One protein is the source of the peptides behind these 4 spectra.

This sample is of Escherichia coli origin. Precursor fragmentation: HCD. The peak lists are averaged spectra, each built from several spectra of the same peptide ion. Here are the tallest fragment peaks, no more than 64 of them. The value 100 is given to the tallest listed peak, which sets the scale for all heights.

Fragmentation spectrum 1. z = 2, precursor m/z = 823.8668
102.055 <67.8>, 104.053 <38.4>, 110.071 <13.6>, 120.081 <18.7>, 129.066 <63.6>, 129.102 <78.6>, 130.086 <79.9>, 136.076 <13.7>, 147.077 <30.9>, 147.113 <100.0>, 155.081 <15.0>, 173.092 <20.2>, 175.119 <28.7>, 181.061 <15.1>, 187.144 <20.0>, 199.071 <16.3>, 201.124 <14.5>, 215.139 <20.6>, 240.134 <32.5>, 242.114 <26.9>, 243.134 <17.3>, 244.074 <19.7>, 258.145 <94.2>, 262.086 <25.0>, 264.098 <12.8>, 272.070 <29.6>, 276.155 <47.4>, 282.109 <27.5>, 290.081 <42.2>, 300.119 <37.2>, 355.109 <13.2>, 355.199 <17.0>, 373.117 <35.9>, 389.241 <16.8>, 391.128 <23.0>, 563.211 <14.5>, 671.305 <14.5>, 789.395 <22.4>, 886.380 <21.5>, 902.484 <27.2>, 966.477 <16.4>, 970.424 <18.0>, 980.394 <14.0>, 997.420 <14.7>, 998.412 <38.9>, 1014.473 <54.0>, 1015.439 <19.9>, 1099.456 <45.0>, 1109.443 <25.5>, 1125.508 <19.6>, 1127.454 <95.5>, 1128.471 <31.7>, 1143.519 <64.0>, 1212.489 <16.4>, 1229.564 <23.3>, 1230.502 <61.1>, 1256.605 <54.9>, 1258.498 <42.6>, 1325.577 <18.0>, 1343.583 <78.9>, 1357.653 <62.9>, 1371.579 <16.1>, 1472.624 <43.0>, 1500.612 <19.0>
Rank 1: EC(+57.02)TLETLEEMLEK, carrying a sodium ion in place of a proton (+21.982 Da) at an undetermined site 0.99
Labelled peaks: 147.11 (y1), 276.16 (y2), 389.24 (y3), 1143.52 (y9), 1256.61 (y10), 1357.65 (y11), 290.08 (b2), 391.13 (b3), 998.41 (b8), 1127.45 (b9), 1258.50 (b10), 1371.58 (b11), 1500.61 (b12), 129.10 (y1-18), 130.09 (y1-17), 258.15 (y2-18), 1125.51 (y9-18), 272.07 (b2-18), 373.12 (b3-18), 980.39 (b8-18), 1109.44 (b9-18), 102.06 (a1), 262.09 (a2), 970.42 (a8), 1099.46 (a9), 1230.50 (a10), 1343.58 (a11), 1472.62 (a12), 187.14 (int. TL-28), 215.14 (int. TL), 243.13 (int. LE), 104.05 (immonium M), 1128.47 (b9 13C)

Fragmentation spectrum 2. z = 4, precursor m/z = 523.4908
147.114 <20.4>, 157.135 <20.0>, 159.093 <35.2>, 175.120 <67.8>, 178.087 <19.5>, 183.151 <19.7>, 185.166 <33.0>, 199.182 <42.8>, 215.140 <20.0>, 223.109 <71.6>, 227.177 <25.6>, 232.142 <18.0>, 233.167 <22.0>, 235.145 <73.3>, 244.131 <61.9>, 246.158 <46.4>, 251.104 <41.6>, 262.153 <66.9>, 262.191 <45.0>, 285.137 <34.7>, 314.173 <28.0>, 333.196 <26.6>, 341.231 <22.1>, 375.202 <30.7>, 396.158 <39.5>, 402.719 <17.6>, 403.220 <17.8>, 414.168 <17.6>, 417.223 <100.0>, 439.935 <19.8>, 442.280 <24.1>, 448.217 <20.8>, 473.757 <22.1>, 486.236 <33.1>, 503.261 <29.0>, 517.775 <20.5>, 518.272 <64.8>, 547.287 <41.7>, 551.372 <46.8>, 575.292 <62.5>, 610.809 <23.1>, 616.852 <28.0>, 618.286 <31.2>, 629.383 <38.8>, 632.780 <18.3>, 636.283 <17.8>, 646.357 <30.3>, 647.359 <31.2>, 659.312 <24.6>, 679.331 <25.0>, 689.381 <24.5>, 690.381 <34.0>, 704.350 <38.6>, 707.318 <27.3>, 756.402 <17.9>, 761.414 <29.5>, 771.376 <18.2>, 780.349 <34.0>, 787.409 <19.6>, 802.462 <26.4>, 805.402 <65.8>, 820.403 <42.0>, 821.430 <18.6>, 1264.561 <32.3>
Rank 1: YSYVDENGETKTWTGQGR 0.99
Labelled peaks: 175.12 (y1), 232.14 (y2), 417.22 (y4), 518.27 (y5), 704.35 (y6), 805.40 (y7), 517.78 (y9^2+), 610.81 (y11^2+), 251.10 (b2), 414.17 (b3), 659.31 (y12-17^2+), 396.16 (b3-18), 223.11 (a2), 159.09 (immonium W)

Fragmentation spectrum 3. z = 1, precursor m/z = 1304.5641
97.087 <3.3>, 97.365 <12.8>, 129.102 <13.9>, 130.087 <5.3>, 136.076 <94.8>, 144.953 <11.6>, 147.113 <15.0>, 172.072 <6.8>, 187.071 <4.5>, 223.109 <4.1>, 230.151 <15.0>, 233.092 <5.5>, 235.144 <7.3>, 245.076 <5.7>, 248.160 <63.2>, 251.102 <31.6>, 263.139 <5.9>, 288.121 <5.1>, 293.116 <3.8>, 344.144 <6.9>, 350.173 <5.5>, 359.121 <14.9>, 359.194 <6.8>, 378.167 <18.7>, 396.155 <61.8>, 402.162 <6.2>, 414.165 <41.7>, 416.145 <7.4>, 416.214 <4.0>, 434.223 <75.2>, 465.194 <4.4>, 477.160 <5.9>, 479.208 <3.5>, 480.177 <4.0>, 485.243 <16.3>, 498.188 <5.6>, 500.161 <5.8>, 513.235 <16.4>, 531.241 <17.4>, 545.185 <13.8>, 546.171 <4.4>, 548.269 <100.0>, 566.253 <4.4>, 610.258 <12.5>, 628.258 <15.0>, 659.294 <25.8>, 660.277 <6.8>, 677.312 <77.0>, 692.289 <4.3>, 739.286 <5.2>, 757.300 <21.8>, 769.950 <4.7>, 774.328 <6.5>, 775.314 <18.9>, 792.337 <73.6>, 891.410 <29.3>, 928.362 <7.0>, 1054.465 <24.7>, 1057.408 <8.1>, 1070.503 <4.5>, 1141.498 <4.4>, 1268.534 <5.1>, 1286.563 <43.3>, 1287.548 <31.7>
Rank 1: YSYVDENGETK 0.99
Labelled peaks: 147.11 (y1), 248.16 (y2), 434.22 (y4), 548.27 (y5), 677.31 (y6), 792.34 (y7), 891.41 (y8), 1054.47 (y9), 1141.50 (y10), 251.10 (b2), 414.17 (b3), 513.24 (b4), 628.26 (b5), 757.30 (b6), 928.36 (b8), 1057.41 (b9), 129.10 (y1-18), 230.15 (y2-18), 359.19 (y3-18), 416.21 (y4-18), 531.24 (y5-17), 659.29 (y6-18), 660.28 (y6-17), 774.33 (y7-18), 775.31 (y7-17), 610.26 (b5-18), 739.29 (b6-18), 223.11 (a2), 485.24 (a4), 1286.56 (parent-18), 1287.55 (parent-17), 172.07 (int. NG), 187.07 (int. GE), 235.14 (int. YV-28), 245.08 (int. DE), 263.14 (int. YV), 288.12 (int. GET), 344.14 (int. VDE), 350.17 (int. SYV), 359.12 (int. DEN), 378.17 (int. YVD), 402.16 (int. NGET), 416.15 (int. DENG), 465.19 (int. SYVD), 136.08 (immonium Y)

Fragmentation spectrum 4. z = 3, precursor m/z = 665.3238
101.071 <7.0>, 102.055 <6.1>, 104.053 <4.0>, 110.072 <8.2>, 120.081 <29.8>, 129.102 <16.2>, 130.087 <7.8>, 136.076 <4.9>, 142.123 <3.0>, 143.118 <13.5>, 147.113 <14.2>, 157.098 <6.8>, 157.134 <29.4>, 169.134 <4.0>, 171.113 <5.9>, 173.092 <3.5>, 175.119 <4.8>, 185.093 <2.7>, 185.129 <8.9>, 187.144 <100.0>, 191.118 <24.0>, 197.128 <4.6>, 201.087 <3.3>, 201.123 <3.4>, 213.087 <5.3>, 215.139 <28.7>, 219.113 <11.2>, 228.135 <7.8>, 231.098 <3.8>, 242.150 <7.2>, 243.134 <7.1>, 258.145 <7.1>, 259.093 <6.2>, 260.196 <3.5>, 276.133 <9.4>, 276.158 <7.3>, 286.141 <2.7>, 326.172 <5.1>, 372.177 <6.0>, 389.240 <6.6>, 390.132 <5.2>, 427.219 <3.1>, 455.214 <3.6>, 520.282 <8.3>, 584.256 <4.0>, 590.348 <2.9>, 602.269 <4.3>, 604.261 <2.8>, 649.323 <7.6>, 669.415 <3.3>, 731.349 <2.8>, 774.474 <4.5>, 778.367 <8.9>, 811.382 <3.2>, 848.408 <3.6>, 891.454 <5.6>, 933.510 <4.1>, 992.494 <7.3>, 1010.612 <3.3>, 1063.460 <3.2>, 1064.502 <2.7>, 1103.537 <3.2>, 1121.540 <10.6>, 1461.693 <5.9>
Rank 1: AQARECTLETLEEMLEK 0.99
Labelled peaks: 147.11 (y1), 276.16 (y2), 389.24 (y3), 520.28 (y4), 649.32 (y5), 778.37 (y6), 891.45 (y7), 992.49 (y8), 1121.54 (y9), 129.10 (y1-18), 130.09 (y1-17), 258.15 (y2-18), 101.07 (immonium Q), 102.06 (immonium E), 104.05 (immonium M)

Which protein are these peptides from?
DNA-binding protein H-NS (hns, P0ACF8).

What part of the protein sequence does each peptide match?
AQARECTLETLEEMLEK (16-32), ECTLETLEEMLEK (20-32), YSYVDENGETK (97-107), YSYVDENGETKTWTGQGR (97-114).

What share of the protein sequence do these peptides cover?
The peptides cover 35 of the 137 residues, i.e. 26%.